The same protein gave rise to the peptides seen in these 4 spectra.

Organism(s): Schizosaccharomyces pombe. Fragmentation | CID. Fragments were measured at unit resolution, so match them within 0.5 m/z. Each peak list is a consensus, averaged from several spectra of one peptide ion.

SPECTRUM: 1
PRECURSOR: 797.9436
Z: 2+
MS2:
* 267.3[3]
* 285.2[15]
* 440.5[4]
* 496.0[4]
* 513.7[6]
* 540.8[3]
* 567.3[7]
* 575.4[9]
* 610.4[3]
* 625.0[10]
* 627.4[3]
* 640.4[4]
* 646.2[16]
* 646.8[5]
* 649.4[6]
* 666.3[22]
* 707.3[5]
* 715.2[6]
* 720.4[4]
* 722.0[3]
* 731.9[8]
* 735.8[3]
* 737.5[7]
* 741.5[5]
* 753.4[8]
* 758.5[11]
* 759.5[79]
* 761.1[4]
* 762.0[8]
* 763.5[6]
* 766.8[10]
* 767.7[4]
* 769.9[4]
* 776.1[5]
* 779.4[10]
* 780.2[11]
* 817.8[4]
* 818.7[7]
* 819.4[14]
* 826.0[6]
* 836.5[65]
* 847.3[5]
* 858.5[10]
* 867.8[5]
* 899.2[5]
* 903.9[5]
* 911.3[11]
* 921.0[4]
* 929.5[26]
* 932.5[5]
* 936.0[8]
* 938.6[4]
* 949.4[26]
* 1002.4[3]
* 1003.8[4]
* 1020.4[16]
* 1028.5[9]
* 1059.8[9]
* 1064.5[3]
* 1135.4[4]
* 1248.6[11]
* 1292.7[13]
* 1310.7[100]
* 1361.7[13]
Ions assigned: y5 = 575.4, y6 +A = 646.2, y7 +L = 759.5, y8 +V = 858.5, y9 +A = 929.5, y10 +V = 1028.5, y13 +PNA = 1310.7, b3 +NAV = 285.2, b6 +PNA = 567.3, b7 +V = 666.3, b8 +A = 737.5, b9 +V = 836.5, b10 +L = 949.4, b11 +A = 1020.4, b12 +D = 1135.4, b13 +I = 1248.6, b14 +L = 1361.7, y7-H2O = 741.5, y13-H2O = 1292.7, b3-H2O = 267.3, b7-NH3 = 649.4, b8-NH3 = 720.4, b9-NH3 = 819.4, b10-NH3 = 932.5, b11-H2O = 1002.4
Likeliest peptide: NAVPNAVAVLADILTN
Chance of being right: 99%

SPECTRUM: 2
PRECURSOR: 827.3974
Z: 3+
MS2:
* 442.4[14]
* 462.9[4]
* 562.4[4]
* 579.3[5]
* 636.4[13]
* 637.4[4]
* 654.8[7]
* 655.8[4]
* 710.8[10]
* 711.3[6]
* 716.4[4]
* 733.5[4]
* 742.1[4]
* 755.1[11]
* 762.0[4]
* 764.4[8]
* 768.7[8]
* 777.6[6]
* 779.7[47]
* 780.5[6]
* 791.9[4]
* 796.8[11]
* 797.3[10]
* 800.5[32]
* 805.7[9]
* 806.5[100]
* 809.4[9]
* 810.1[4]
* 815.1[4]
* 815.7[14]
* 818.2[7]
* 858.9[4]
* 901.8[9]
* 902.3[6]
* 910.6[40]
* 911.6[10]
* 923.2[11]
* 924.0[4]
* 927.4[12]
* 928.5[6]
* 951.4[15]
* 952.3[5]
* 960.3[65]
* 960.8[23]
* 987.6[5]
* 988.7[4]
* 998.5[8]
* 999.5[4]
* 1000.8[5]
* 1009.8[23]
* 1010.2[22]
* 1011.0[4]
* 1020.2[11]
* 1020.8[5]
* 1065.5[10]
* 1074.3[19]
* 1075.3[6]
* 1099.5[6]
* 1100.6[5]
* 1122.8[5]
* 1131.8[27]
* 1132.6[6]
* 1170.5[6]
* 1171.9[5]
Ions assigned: y4 = 442.4, y5 +H = 579.3, y6 +G = 636.4, y7 +Q = 764.4, y8 +Y = 927.4, y9 +A = 998.5, y10 +T = 1099.5, y11 +A = 1170.5, y13 2+ +LH = 710.8, y14 2+ +H = 779.7, y16 2+ +FD = 910.6, y17 2+ +V = 960.3, y18 2+ +V = 1009.8, y19 2+ +E = 1074.3, y20 2+ +D = 1131.8, b15 2+ = 858.9, b18 2+ +QGH = 1020.2, b16 2+ or b8 = 923.2, y6 M+1 = 637.4, y8 M+1 = 928.5, y9 M+1 = 999.5, y10 M+1 = 1100.6
Likeliest peptide: M[+15.9949]ADEVVFDHLHATAYQGHPLGR
Chance of being right: 99%

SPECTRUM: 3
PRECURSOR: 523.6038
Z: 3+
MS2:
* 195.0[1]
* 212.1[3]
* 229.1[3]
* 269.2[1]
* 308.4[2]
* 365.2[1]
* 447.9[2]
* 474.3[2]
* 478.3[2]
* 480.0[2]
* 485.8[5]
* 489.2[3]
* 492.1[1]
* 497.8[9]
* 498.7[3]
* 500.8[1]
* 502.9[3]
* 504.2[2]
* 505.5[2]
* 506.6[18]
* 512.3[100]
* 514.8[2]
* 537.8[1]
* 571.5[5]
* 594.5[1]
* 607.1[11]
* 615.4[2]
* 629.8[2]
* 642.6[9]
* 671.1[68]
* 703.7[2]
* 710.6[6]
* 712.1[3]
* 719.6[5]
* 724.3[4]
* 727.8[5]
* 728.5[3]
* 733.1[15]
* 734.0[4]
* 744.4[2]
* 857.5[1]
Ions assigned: y5 2+ = 308.4, y7 +LE = 857.5, y8 2+ +F = 502.9, y9 2+ +H = 571.5, y10 2+ +A = 607.1, y11 2+ +A = 642.6, y12 2+ +G = 671.1, y13 2+ +N = 727.8, y13 3+ = 485.8, b2 +NN = 229.1, b2-NH3 = 212.1
Likeliest peptide: NNGAAHFLEHLAFK
Chance of being right: 99%

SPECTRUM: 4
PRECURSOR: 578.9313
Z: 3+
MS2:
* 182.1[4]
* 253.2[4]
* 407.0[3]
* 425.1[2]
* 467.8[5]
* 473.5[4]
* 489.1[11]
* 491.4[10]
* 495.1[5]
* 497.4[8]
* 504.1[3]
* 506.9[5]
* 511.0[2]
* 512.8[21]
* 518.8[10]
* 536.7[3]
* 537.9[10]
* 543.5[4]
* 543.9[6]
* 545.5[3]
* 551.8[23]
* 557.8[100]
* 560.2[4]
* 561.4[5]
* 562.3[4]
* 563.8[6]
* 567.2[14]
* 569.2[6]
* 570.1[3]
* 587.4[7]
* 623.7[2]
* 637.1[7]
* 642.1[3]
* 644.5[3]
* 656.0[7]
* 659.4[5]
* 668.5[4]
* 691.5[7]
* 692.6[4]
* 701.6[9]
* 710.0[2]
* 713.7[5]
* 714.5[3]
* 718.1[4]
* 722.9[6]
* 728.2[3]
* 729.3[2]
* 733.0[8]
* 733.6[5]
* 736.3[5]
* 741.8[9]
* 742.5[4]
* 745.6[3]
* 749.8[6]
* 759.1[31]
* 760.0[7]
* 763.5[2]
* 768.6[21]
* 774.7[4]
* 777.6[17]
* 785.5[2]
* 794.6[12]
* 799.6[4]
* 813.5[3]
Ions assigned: y1 +Y = 182.1, y2 +A = 253.2, y9 2+ = 537.9, y12 2+ +EVV = 701.6, y13 2+ +D = 759.1, y14 2+ +A = 794.6, b13 2+ = 741.8, b14 2+ +A = 777.6, b14 3+ = 518.8, b14-H2O 2+ = 768.6
Likeliest peptide: M[+15.9949]ADEVVFDHLHATAY
Chance of being right: 99%

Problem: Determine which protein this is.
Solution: Probable mitochondrial-processing peptidase subunit beta (qcr1, Q9P7X1).

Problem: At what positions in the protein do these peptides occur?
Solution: NNGAAHFLEHLAFK (61-74), NAVPNAVAVLADILTN (113-128), MADEVVFDHLHATAY (153-167), MADEVVFDHLHATAYQGHPLGR (153-174).

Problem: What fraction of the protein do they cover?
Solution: 52 out of 457 residues (11%).